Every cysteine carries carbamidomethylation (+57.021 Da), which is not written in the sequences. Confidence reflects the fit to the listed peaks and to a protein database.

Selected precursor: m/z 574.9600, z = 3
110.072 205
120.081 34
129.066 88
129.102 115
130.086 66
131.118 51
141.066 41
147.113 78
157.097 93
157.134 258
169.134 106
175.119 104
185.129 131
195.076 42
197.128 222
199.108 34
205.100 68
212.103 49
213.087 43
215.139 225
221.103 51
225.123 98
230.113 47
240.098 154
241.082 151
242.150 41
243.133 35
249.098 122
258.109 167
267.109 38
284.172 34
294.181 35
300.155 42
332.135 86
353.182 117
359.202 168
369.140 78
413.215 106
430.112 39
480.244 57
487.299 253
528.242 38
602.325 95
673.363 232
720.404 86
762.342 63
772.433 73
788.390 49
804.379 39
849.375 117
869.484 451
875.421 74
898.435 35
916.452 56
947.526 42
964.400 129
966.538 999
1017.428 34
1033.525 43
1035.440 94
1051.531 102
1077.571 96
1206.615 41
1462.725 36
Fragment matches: 175.119 y1 +R; 359.202 y3 +PS; 487.299 y4 +K; 602.325 y5 +D; 673.363 y6 +A; 772.433 y7 +V; 869.484 y8 +P; 966.538 y9 +P; 243.133 b2 +EL; 1077.571 y10-H2O; 1206.615 y11-NH3; 1462.725 y13-H2O; 225.123 b2-H2O; 353.182 b3-H2O; 215.139 a2; 169.134 int PV-CO; 197.128 int PV; 230.113 int QE-CO; 240.098 int QE-H2O; 242.150 int LQ; 258.109 int QE; 294.181 int PPV; 480.244 int PPVAD
Suggested sequence: ELQEQEPPVADKPSR
Probability correct: 99%
Modifications: none; Chemical formula: C73H119N21O27; Precursor error: -0.1 ppm; Backbone bonds with an ion: 9 of 14; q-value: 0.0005; Observed mass: 1721.858 Da; Stretches of unproven order: E1-L2, Q3-E6, P13-S14

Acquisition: The study's record names Spodoptera frugiperda and Trichoplusia ni. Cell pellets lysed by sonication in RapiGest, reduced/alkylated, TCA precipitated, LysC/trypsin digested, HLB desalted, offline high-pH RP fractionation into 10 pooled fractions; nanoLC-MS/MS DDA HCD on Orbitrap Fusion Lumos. Recorded for this sample: strain: Sf21; material: cells; extract: tryptic peptides, high pH reversed-phase prefractionated; method: MaxQuant Andromeda peak list, HCD FTMS. The protease used was trypsin. Multiply charged fragments may be listed at their singly charged m/z, since the data were charge-deconvoluted.